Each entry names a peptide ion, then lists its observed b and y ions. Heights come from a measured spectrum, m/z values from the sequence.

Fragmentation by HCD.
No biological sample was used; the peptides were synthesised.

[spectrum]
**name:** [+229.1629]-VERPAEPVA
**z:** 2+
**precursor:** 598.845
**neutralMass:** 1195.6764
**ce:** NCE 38
pic 189.1234 / 8 [y2+]
pic 286.1761 / 45 [y3+]
pic 329.2386 / 13 [b1+]
pic 356.2212 / 2 [b4++]
pic 391.7397 / 13 [b5++]
pic 415.2187 / 2 [y4+]
pic 456.2610 / 100 [b6++]
pic 458.2812 / 13 [b2+]
pic 504.7874 / 53 [b7++]
pic 554.3217 / 39 [b8++]
pic 583.3086 / 7 [y6+]
pic 614.3823 / 8 [b3+]
pic 739.4097 / 7 [y7+]
pic 868.4523 / 8 [y8+]
pic 911.5148 / 12 [b6+]

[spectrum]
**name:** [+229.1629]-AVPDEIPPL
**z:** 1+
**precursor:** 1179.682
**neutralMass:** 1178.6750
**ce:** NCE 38
pic 229.1547 / 41 [y2+]
pic 301.2073 / 88 [b1+]
pic 326.2074 / 40 [y3+]
pic 400.2757 / 100 [b2+]
pic 497.3285 / 1 [b3+]
pic 612.3555 / 59 [b4+]
pic 741.3980 / 71 [b5+]
pic 854.4821 / 7 [b6+]

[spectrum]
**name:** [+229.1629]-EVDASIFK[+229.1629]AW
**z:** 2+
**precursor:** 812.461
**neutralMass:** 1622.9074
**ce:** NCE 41
pic 359.2128 / 67 [b1+]
pic 458.2812 / 20 [b2+]
pic 573.3082 / 100 [b3+]
pic 633.3922 / 25 [y3+]
pic 644.3453 / 41 [b4+]
pic 674.8975 / 25 [b8++]
pic 710.4160 / 7 [b9++]
pic 731.3773 / 78 [b5+]
pic 780.4606 / 28 [y4+]
pic 844.4614 / 35 [b6+]
pic 893.5446 / 7 [y5+]
pic 980.5767 / 11 [y6+]
pic 991.5298 / 29 [b7+]
pic 1051.6138 / 18 [y7+]
pic 1166.6407 / 9 [y8+]
pic 1265.7091 / 12 [y9+]

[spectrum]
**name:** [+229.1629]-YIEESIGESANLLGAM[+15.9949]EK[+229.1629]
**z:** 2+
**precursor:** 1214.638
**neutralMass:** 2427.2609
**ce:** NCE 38
pic 376.2757 / 51 [y1+]
pic 393.2336 / 100 [b1+]
pic 505.3183 / 31 [y2+]
pic 506.3176 / 55 [b2+]
pic 635.3602 / 58 [b3+]
pic 652.3537 / 6 [y3+]
pic 723.3909 / 3 [y4+]
pic 764.4028 / 69 [b4+]
pic 780.4123 / 15 [y5+]
pic 851.4348 / 74 [b5+]
pic 893.4964 / 4 [y6+]
pic 964.5189 / 30 [b6+]
pic 1006.5804 / 3 [y7+]
pic 1021.5403 / 20 [b7+]
pic 1120.6234 / 2 [y8+]
pic 1150.5829 / 27 [b8+]
pic 1237.6150 / 15 [b9+]
pic 1278.6925 / 3 [y10+]
pic 1308.6521 / 7 [b10+]
pic 1422.6949 / 19 [b11+]
pic 1464.7566 / 3 [y12+]
pic 1535.7791 / 10 [b12+]
pic 1648.8632 / 4 [b13+]
pic 1705.8846 / 3 [b14+]

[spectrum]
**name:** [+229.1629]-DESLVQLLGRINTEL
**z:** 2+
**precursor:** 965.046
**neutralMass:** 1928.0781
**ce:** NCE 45
pic 132.1019 / 2 [y1+]
pic 345.1971 / 89 [b1+]
pic 474.2397 / 62 [b2+]
pic 561.2718 / 93 [b3+]
pic 670.8904 / 3 [b10++]
pic 674.3558 / 100 [b4+]
pic 745.4203 / 13 [y6+]
pic 773.4243 / 59 [b5+]
pic 802.4418 / 10 [y7+]
pic 901.4828 / 49 [b6+]
pic 915.5258 / 7 [y8+]
pic 1014.5669 / 10 [b7+]
pic 1028.6099 / 4 [y9+]
pic 1127.6510 / 2 [b8+]
pic 1156.6685 / 4 [y10+]
pic 1255.7368 / 4 [y11+]
pic 1455.8529 / 4 [y13+]
pic 1584.8955 / 4 [y14+]

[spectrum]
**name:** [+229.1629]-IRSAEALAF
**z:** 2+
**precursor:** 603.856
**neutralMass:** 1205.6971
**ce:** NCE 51
pic 166.0863 / 93 [y1+]
pic 237.1234 / 11 [y2+]
pic 329.2159 / 12 [b4++]
pic 343.2543 / 38 [b1+]
pic 393.7372 / 80 [b5++]
pic 429.2558 / 9 [b6++]
pic 485.7978 / 1 [b7++]
pic 499.3554 / 13 [b2+]
pic 586.3874 / 9 [b3+]
pic 657.4245 / 16 [b4+]
pic 786.4671 / 100 [b5+]
pic 857.5042 / 16 [b6+]

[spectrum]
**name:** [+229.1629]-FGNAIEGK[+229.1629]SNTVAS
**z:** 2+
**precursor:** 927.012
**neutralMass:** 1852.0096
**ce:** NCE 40
pic 177.0870 / 2 [y2+]
pic 377.2386 / 66 [b1+]
pic 434.2601 / 34 [b2+]
pic 548.3030 / 95 [b3+]
pic 619.3401 / 100 [b4+]
pic 638.3767 / 22 [b8++]
pic 681.8927 / 16 [b9++]
pic 732.4242 / 58 [b5+]
pic 738.9142 / 61 [b10++]
pic 789.4380 / 41 [b11++]
pic 838.9722 / 18 [b12++]
pic 861.4668 / 51 [b6+]
pic 874.4908 / 11 [b13++]
pic 918.4882 / 22 [b7+]
pic 935.5359 / 29 [y7+]
pic 992.5574 / 18 [y8+]
pic 1121.6000 / 17 [y9+]
pic 1234.6841 / 6 [y10+]
pic 1305.7212 / 3 [y11+]
pic 1419.7640 / 3 [y12+]
pic 1476.8210 / 5 [b10+]

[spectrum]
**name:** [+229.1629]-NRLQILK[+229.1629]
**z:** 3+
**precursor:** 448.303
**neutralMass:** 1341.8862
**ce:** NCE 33
pic 245.1835 / 8 [y2++]
pic 250.6608 / 37 [b2++]
pic 301.7256 / 2 [y3++]
pic 307.2028 / 9 [b3++]
pic 344.2131 / 6 [b1+]
pic 371.2321 / 29 [b4++]
pic 376.2757 / 96 [y1+]
pic 427.7741 / 17 [b5++]
pic 484.3161 / 20 [b6++]
pic 489.3598 / 100 [y2+]
pic 602.4438 / 27 [y3+]
pic 613.3983 / 6 [b3+]
pic 730.5024 / 6 [y4+]
pic 843.5865 / 5 [y5+]
pic 854.5410 / 2 [b5+]
pic 967.6250 / 3 [b6+]

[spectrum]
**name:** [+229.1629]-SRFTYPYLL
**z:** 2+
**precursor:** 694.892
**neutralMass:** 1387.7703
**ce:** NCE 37
pic 132.1019 / 6 [y1+]
pic 245.1860 / 19 [y2+]
pic 317.2022 / 1 [b1+]
pic 361.2133 / 8 [b4++]
pic 408.2493 / 1 [y3+]
pic 442.7450 / 25 [b5++]
pic 473.3033 / 4 [b2+]
pic 491.2714 / 100 [b6++]
pic 505.3021 / 6 [y4+]
pic 536.7949 / 2 [y8++]
pic 572.8030 / 79 [b7++]
pic 620.3718 / 1 [b3+]
pic 629.3451 / 19 [b8++]
pic 668.3654 / 1 [y5+]
pic 721.4194 / 4 [b4+]
pic 884.4828 / 13 [b5+]
pic 981.5355 / 2 [b6+]
pic 1072.5826 / 1 [y8+]
pic 1144.5989 / 14 [b7+]

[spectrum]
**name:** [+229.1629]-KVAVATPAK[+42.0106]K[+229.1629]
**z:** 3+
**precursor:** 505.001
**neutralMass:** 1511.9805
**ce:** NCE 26
pic 264.6890 / 2 [b3++]
pic 273.6943 / 2 [y2++]
pic 309.2128 / 2 [y3++]
pic 314.2232 / 12 [b4++]
pic 349.7418 / 16 [b5++]
pic 357.7392 / 100 [y4++]
pic 376.2757 / 22 [y1+]
pic 400.2656 / 14 [b6++]
pic 408.2631 / 22 [y5++]
pic 457.3336 / 4 [b2+]
pic 484.3105 / 4 [b8++]
pic 528.3707 / 22 [b3+]
pic 546.3813 / 14 [y2+]
pic 617.4184 / 11 [y3+]
pic 627.4391 / 15 [b4+]
pic 698.4763 / 19 [b5+]
pic 714.4711 / 74 [y4+]
pic 799.5239 / 30 [b6+]
pic 815.5188 / 6 [y5+]
pic 886.5559 / 2 [y6+]

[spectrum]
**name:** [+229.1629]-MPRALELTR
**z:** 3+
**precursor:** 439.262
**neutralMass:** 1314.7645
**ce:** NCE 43
pic 175.1190 / 100 [y1+]
pic 276.1666 / 19 [y2+]
pic 307.6859 / 32 [b3++]
pic 343.2045 / 10 [b4++]
pic 361.2107 / 94 [b1+]
pic 389.2507 / 40 [y3+]
pic 399.7465 / 16 [b5++]
pic 429.7614 / 2 [y7++]
pic 458.2635 / 4 [b2+]
pic 464.2678 / 65 [b6++]
pic 478.2878 / 23 [y8++]
pic 518.2933 / 37 [y4+]
pic 520.8098 / 6 [b7++]
pic 571.3337 / 5 [b8++]
pic 614.3646 / 3 [b3+]
pic 631.3774 / 20 [y5+]
pic 685.4017 / 2 [b4+]
pic 702.4145 / 28 [y6+]
pic 798.4857 / 3 [b5+]
pic 858.5156 / 1 [y7+]
pic 927.5283 / 1 [b6+]

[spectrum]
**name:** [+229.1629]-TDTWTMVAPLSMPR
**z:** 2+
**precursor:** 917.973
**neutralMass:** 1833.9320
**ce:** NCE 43
pic 175.1190 / 24 [y1+]
pic 272.1717 / 38 [y2+]
pic 331.2179 / 20 [b1+]
pic 403.2122 / 9 [y3+]
pic 446.2448 / 100 [b2+]
pic 490.2442 / 11 [y4+]
pic 547.2925 / 31 [b3+]
pic 603.3283 / 2 [y5+]
pic 700.3810 / 21 [y6+]
pic 733.3718 / 22 [b4+]
pic 771.4182 / 18 [y7+]
pic 834.4195 / 40 [b5+]
pic 870.4866 / 9 [y8+]
pic 965.4600 / 36 [b6+]
pic 1001.5271 / 9 [y9+]
pic 1064.5284 / 18 [b7+]
pic 1102.5747 / 10 [y10+]
pic 1135.5656 / 13 [b8+]
pic 1288.6541 / 6 [y11+]
pic 1389.7018 / 15 [y12+]
pic 1504.7286 / 3 [y13+]

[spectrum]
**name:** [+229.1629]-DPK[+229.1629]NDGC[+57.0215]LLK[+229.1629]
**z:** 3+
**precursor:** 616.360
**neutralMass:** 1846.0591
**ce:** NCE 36
pic 345.1971 / 71 [b1+]
pic 376.2757 / 24 [y1+]
pic 400.2575 / 4 [b3++]
pic 457.2790 / 6 [b4++]
pic 489.3598 / 17 [y2+]
pic 514.7925 / 86 [b5++]
pic 543.3032 / 5 [b6++]
pic 602.4438 / 9 [y3+]
pic 623.3185 / 15 [b7++]
pic 679.8606 / 14 [b8++]
pic 703.4155 / 2 [y8++]
pic 736.4026 / 11 [b9++]
pic 751.9419 / 100 [y9++]
pic 762.4745 / 4 [y4+]
pic 819.4960 / 45 [y5+]
pic 934.5229 / 4 [y6+]
pic 1028.5776 / 3 [b5+]
pic 1048.5658 / 5 [y7+]
pic 1358.7139 / 1 [b8+]

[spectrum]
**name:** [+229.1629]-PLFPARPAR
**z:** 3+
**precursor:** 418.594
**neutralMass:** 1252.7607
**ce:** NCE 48
pic 172.1080 / 16 [y3++]
pic 175.1190 / 97 [y1+]
pic 246.1561 / 10 [y2+]
pic 250.1586 / 2 [y4++]
pic 285.6772 / 2 [y5++]
pic 327.2230 / 14 [b1+]
pic 334.2036 / 17 [y6++]
pic 343.2088 / 64 [y3+]
pic 407.7378 / 9 [y7++]
pic 440.3070 / 100 [b2+]
pic 464.2798 / 5 [y8++]
pic 587.3754 / 25 [b3+]
pic 667.3998 / 9 [y6+]
pic 814.4683 / 3 [y7+]
pic 927.5523 / 1 [y8+]